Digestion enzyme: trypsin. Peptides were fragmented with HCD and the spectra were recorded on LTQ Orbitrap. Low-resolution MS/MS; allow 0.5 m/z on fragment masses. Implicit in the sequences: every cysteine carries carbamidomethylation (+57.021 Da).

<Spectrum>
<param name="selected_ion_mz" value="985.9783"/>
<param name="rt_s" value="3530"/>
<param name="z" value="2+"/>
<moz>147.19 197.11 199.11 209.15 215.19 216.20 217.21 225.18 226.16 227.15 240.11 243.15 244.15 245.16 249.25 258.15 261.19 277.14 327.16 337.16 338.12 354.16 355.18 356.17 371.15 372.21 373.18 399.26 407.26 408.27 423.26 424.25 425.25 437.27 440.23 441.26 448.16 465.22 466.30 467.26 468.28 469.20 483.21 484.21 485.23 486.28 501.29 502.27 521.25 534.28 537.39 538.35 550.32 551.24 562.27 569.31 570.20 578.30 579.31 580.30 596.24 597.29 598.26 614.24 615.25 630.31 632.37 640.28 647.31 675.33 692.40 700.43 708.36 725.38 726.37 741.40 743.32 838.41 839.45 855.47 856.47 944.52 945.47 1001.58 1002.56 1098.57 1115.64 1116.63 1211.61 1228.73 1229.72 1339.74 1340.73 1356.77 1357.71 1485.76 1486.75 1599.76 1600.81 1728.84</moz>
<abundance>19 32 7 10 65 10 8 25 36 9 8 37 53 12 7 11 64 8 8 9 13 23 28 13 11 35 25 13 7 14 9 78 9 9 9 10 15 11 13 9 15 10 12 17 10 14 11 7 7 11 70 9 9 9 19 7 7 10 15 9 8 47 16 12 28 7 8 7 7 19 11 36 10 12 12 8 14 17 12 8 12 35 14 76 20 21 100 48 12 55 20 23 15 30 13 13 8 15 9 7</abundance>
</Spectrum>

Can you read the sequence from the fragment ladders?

Neutral mass 1969.942 Da (precursor m/z 985.9783, 2+).

y series, C-terminal residue first, counted from water plus a proton (19.018):
y1 147.19: +128.17 = K/Q
y2 261.19: +114.00 = N
y3 424.25: +163.06 = Y
y4 537.39: +113.14 = L/I
y5 700.43: +163.04 = Y
y7 944.52: +244.09 = a gap that may be D + E, or F + P, or L/I + M, or M(+15.99) + P (this step gives no order)
y8 1001.58: +57.06 = G
y9 1115.64: +114.06 = N
y10 1228.73: +113.09 = L/I
y11 1356.77: +128.04 = K/Q
y12 1485.76: +128.99 = E
y13 1599.76: +114.00 = N
y14 1728.84: +129.08 = E
Remaining mass between the last y ion and MH+: 242.11 = a gap that may be E + L/I, or K/Q + N (this step gives no order)

b series | from N-terminus | start H+ (1.007):
b2 243.15: +242.14 = a gap that may be E + L/I, or K/Q + N (this step gives no order)
b3 372.21: +129.06 = E
b4 486.28: +114.07 = N
b5 615.25: +128.97 = E
b6 743.32: +128.07 = K/Q
b7 856.47: +113.15 = L/I

So far the sequence reads [gap 242.14]ENE(K/Q)LNG[gap 244.09]YLYN(K/Q), with masses in place of the unread parts. Read L as L or I.

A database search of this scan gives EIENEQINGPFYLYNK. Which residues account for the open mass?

242.14 = EI (calculated 242.127)
244.09 = PF (calculated 244.121)
The peptide's calculated mass is 1969.942 Da.

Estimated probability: 99%
Fragment annotation: y1 = 147.19, a2 = 215.19, b2-H2O = 225.18, b2 = 243.15, y2-NH3 = 244.15, y2 = 261.19, b3-H2O = 354.16, b3 = 372.21, y3-NH3 = 407.26, y3 = 424.25, y3 isotope = 425.25, b4-H2O = 468.28, b4 = 486.28, y8 2+ = 501.29, y4 = 537.39, y4 isotope = 538.35, b5-H2O = 597.29, b5 = 615.25, y5 = 700.43, b6-H2O = 725.38, b6-NH3 = 726.37, b6 = 743.32, b7-H2O = 838.41, b7 = 856.47, y7 = 944.52, y7 isotope = 945.47, y8 = 1001.58, y8 isotope = 1002.56, y9-NH3 = 1098.57, y9 = 1115.64, y9 isotope = 1116.63, y10-NH3 = 1211.61, y10 = 1228.73, y10 isotope = 1229.72, y11-NH3 = 1339.74, y11-NH3 isotope = 1340.73, y11 = 1356.77, y11 isotope = 1357.71, y12 = 1485.76, y12 isotope = 1486.75, y13 = 1599.76, y13 isotope = 1600.81, y14 = 1728.84